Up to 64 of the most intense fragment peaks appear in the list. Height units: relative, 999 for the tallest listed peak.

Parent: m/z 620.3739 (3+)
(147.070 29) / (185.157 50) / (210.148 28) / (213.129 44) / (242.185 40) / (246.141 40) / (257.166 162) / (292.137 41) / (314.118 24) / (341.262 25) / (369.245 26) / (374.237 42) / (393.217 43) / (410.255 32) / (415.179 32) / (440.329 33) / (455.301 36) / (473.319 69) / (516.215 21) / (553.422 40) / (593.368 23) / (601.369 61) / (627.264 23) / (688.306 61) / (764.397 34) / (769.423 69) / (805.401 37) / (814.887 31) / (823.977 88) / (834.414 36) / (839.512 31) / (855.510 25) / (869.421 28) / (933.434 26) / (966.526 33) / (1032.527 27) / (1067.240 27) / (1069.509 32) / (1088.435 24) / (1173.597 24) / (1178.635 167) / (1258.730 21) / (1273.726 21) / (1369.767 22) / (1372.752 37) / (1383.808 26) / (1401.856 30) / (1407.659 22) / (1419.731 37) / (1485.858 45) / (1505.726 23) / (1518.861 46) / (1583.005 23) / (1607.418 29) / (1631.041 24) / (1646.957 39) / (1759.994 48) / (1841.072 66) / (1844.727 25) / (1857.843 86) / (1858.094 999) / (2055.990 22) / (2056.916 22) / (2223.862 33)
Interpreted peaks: 246.14 = y2, 341.26 = b3, 374.24 = y3, 415.18 = internal PDTT, 440.33 = b4, 455.30 = y4-H2O, 473.32 = y4, 553.42 = b5, 601.37 = y5, 823.98 = y14++, 966.53 = y8, 1178.64 = y10, 1258.73 = b11, 1369.77 = b12-NH3, 1419.73 = y12, 1485.86 = b13, 1518.86 = y13, 1646.96 = y14, 1759.99 = y15
Top hit: VLKVLKPDTTYQVKVQ 0.99
Modified residues: none
Chemical formula: C86H147N21O24
Calculated mass: 1858.0928 Da
Error: +3.8 ppm
Intensity explained: 26%
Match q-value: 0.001
Protein: Sortilin-related receptor (SORL1, Q92673)
Position in protein: 1613-1628

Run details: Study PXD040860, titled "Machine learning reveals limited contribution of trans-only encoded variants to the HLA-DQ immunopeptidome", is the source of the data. Sample organism: Homo sapiens. The sample: run type: fraction series; strain: IHW09023; material: HLA-homozygous B lymphoblastoid cells; medium: RPMI with 15% fetal bovine serum and sodium pyruvate; extract: HLA-DQ-bound peptides (SPVL3 antibody affinity eluate); fraction: RP-HPLC fraction 19. Take into account that no protease digestion was applied to these peptides. For these measurements the instrument was TripleTOF 5600.